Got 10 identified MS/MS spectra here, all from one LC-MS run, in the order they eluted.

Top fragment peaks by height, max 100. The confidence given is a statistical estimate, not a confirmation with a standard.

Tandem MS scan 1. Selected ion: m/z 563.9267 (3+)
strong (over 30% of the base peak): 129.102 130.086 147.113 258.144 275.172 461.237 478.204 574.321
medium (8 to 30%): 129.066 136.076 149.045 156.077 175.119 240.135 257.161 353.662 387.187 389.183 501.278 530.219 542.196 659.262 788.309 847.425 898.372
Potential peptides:
* M[Oxidation]EQHVEAGSELGEQK isolated at M+2	0.99
Peak labels: 147.113 is y1, 275.172 is y2, 461.237 is y4, 574.321 is y5, 847.425 is y8, 898.372 is b8, 129.102 is y1-H2O, 130.086 is y1-NH3, 257.161 is y2-H2O, 258.144 is y2-NH3, 387.187 is y3-NH3, 478.204 is b4-CH4SO, 129.066 is int. AG

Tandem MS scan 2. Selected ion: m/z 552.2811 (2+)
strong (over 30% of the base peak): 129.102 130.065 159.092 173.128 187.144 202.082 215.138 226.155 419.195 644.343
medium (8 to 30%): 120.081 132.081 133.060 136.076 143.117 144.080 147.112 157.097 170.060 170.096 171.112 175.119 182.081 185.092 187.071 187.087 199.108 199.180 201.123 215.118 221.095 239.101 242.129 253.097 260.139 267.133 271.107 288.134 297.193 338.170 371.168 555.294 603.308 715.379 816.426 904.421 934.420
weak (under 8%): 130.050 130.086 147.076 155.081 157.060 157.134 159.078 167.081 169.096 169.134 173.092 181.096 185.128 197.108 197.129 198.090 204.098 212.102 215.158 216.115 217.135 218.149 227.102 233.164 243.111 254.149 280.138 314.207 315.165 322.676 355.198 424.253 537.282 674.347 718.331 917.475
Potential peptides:
* WTTAPKPTMA	0.99
Peptide ends: one end was not made by the enzyme
Peak labels: 221.095 is y2, 419.195 is y4, 644.343 is y6, 322.676 is y6²⁺, 715.379 is y7, 816.426 is y8, 917.475 is y9, 288.134 is b2, 371.168 is b3-H2O, 260.139 is a2, 297.193 is int. APK, 424.253 is int. PKPT, 555.294 is int. PKPTM, 159.092 is imm W

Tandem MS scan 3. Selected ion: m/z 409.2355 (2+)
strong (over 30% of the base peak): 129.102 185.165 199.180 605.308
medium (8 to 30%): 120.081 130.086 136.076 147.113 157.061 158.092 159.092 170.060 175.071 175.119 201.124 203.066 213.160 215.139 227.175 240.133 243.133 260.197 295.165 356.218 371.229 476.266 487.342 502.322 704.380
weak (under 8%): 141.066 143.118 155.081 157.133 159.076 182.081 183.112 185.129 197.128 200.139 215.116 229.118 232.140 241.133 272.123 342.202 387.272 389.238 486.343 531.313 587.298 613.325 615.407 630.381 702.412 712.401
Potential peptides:
* IVESEIK	0.90
* IVELMGR	0.10
Another sequence also explains some of the peaks.
Peptide ends: one end was not made by the enzyme
Peak labels, assuming the first: 147.113 is y1, 260.197 is y2, 389.238 is y3, 476.266 is y4, 605.308 is y5, 704.380 is y6, 213.160 is b2, 342.202 is b3, 129.102 is y1-H2O, 130.086 is y1-NH3, 371.229 is y3-H2O, 587.298 is y5-H2O, 185.165 is a2

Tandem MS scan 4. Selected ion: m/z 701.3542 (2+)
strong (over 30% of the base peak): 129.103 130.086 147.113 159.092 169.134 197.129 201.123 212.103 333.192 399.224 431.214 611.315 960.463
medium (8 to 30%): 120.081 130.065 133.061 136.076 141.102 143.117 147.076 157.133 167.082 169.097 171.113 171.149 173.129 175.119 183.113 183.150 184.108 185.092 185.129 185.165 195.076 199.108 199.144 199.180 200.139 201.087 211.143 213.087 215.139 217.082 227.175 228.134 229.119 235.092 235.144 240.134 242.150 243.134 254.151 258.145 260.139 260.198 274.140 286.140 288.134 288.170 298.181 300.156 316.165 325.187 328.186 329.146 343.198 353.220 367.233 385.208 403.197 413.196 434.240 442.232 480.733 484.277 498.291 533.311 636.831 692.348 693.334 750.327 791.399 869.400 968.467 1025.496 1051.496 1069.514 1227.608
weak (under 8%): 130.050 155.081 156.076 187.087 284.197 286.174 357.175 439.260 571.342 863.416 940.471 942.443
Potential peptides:
* ELRPN[Deamidated]EEVTWK	0.99
Peak labels: 147.113 is y1, 333.192 is y2, 434.240 is y3, 533.311 is y4, 791.399 is y6, 636.831 is y10²⁺, 243.134 is b2, 611.315 is b5, 869.400 is b7, 968.467 is b8, 1069.514 is b9, 129.103 is y1-H2O, 130.086 is y1-NH3, 316.165 is y2-NH3, 1051.496 is b9-H2O, 215.139 is a2, 940.471 is a8, 692.348 is precursor-H2O²⁺, 159.092 is imm W

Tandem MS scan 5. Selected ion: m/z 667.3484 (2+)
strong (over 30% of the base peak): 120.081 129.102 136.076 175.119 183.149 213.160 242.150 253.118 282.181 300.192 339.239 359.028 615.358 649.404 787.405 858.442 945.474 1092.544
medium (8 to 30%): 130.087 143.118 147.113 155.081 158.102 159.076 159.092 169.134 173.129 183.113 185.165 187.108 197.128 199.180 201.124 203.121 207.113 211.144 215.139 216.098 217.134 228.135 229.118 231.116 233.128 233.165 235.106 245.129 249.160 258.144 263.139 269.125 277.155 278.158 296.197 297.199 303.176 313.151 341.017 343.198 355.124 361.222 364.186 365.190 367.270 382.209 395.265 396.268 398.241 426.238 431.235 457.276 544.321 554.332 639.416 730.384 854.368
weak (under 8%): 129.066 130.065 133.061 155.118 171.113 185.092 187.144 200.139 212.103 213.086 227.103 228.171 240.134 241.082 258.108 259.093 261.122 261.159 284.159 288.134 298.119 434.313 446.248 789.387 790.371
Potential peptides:
* AGLFSAGDALQQR	0.99
Peptide ends: one end was not made by the enzyme
Peak labels: 175.119 is y1, 303.176 is y2, 431.235 is y3, 544.321 is y4, 615.358 is y5, 730.384 is y6, 787.405 is y7, 858.442 is y8, 945.474 is y9, 1092.544 is y10, 129.066 is b2, 242.150 is b3, 790.371 is b9, 216.098 is int. SAG, 120.081 is imm F

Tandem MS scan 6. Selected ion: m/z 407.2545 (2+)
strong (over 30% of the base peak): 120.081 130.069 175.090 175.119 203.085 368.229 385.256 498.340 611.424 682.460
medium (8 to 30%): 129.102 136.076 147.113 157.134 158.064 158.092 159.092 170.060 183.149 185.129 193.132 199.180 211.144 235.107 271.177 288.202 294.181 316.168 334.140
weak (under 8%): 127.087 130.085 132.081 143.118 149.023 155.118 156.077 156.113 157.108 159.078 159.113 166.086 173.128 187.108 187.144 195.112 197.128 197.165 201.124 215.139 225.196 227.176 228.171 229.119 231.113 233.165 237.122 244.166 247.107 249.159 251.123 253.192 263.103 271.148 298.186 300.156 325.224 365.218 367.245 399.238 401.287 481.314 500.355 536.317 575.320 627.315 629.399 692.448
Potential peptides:
* MALLPLR	0.99
Peptide ends: one end was not made by the enzyme
Peak labels: 175.119 is y1, 288.202 is y2, 385.256 is y3, 498.340 is y4, 611.424 is y5, 682.460 is y6, 203.085 is b2, 316.168 is b3, 157.108 is y1-H2O, 158.092 is y1-NH3, 271.177 is y2-NH3, 367.245 is y3-H2O, 368.229 is y3-NH3, 481.314 is y4-NH3, 175.090 is a2, 157.134 is int. AL-CO, 183.149 is int. LP-CO, 185.129 is int. AL, 199.180 is int. LL-CO, 211.144 is int. LP, 227.176 is int. LL

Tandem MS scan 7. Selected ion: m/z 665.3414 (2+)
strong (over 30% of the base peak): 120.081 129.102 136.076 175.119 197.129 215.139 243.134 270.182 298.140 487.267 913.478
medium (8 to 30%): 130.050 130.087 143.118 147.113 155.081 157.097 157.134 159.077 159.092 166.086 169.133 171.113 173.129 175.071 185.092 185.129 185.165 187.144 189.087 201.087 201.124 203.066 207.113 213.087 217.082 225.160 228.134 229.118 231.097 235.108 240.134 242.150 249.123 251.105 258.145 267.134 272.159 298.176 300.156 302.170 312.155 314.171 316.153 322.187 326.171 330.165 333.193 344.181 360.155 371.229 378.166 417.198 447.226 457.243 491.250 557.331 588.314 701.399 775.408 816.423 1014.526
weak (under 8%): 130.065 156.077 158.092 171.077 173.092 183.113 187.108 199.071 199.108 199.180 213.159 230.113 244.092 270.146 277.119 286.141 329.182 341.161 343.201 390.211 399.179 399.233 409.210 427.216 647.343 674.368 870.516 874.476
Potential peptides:
* DSITPDITPGWK	0.90
Peptide ends: one end was not made by the enzyme
Peak labels: 147.113 is y1, 333.193 is y2, 390.211 is y3, 487.267 is y4, 588.314 is y5, 701.399 is y6, 816.423 is y7, 913.478 is y8, 457.243 is y8²⁺, 1014.526 is y9, 203.066 is b2, 316.153 is b3, 417.198 is b4, 129.102 is y1-H2O, 130.087 is y1-NH3, 298.140 is b3-H2O, 175.071 is a2, 302.170 is int. SIT, 312.155 is int. DIT-H2O, 326.171 is int. PDI, 330.165 is int. DIT, 341.161 is int. PGW, 427.216 is int. ITPD, 159.092 is imm W

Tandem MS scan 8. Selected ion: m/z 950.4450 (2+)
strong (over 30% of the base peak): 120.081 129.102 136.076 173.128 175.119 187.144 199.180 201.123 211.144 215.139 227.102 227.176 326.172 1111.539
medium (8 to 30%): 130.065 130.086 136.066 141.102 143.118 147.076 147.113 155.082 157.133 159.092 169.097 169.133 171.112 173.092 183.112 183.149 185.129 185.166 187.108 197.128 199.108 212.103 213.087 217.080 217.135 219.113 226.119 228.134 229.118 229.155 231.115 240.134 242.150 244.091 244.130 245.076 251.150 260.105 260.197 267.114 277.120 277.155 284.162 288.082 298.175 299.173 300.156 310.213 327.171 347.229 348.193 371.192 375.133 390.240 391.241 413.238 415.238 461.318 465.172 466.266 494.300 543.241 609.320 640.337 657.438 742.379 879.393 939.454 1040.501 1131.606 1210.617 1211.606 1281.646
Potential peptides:
* VTDDGMAVATGSWDSFLK	0.99
Peptide ends: one end was not made by the enzyme
Peak labels: 147.113 is y1, 260.197 is y2, 494.300 is y4, 609.320 is y5, 939.454 is y8, 1040.501 is y9, 1111.539 is y10, 1210.617 is y11, 1281.646 is y12, 201.123 is b2, 129.102 is y1-H2O, 130.086 is y1-NH3, 390.240 is y3-NH3, 183.112 is b2-H2O, 173.128 is a2, 242.150 is int. AVA, 260.105 is int. GMA, 288.082 is int. DDG, 348.193 is int. SFL, 375.133 is int. DGMA, 120.081 is imm F, 159.092 is imm W

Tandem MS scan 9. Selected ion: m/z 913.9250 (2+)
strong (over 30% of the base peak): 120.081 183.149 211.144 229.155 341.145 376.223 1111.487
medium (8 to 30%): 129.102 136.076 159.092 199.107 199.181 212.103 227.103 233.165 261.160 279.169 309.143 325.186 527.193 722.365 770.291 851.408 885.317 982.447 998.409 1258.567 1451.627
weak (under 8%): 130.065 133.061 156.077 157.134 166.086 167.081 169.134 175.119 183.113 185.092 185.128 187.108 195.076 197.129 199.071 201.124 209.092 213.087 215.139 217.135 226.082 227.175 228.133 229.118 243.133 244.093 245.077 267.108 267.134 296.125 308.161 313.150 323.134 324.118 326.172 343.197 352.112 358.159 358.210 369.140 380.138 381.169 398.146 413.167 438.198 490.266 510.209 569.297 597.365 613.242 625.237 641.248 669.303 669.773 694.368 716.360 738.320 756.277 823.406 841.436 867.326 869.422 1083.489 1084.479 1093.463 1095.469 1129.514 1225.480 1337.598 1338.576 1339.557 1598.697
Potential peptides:
* FILDGWHEMEPENPL	0.99
Peptide ends: one end was not made by the enzyme
Peak labels: 229.155 is y2, 343.197 is y3, 569.297 is y5, 1095.469 is y9, 1338.576 is y11, 261.160 is b2, 869.422 is b7, 1129.514 is b9, 1258.567 is b10, 1598.697 is b13, 211.144 is y2-H2O, 325.186 is y3-H2O, 326.172 is y3-NH3, 851.408 is b7-H2O, 1337.598 is b11-H2O, 669.303 is b11-H2O²⁺, 233.165 is a2, 841.436 is a7, 323.134 is int. PEN-H2O, 341.145 is int. PEN, 380.138 is int. HEM-H2O, 381.169 is int. GWH, 398.146 is int. HEM, 438.198 is int. PENP, 510.209 is int. GWHE, 527.193 is int. HEME, 120.081 is imm F, 159.092 is imm W

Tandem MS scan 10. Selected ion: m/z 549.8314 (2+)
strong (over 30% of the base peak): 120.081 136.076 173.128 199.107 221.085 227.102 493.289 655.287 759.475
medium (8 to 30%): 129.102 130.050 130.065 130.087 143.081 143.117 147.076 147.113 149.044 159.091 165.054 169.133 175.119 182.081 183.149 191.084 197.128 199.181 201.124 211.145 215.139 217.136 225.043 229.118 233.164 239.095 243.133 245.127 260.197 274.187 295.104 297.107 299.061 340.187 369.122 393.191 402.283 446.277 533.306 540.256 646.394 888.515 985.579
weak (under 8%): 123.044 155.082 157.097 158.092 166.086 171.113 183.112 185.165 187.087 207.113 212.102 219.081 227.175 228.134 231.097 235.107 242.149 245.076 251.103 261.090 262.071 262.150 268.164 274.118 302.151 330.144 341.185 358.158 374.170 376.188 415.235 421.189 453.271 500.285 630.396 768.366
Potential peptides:
* IPELLSWLK	0.99
Peptide ends: one end was not made by the enzyme
Peak labels: 147.113 is y1, 260.197 is y2, 446.277 is y3, 533.306 is y4, 646.394 is y5, 759.475 is y6, 888.515 is y7, 985.579 is y8, 493.289 is y8²⁺, 211.145 is b2, 340.187 is b3, 453.271 is b4, 129.102 is y1-H2O, 130.087 is y1-NH3, 183.149 is a2, 500.285 is int. LLSW, 159.091 is imm W

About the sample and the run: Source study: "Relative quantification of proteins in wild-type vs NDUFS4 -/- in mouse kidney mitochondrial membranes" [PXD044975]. The sample is from Mus musculus. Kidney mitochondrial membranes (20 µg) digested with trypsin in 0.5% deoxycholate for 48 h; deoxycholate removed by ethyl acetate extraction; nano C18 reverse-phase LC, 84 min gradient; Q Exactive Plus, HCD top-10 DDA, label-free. Conditions of this sample: material: kidney mitochondrial membranes; genotype: Ndufs4 knockout (-/-); health: Leigh syndrome model; time: age 4-5 weeks. The sample was digested using trypsin. Fragmented using HCD.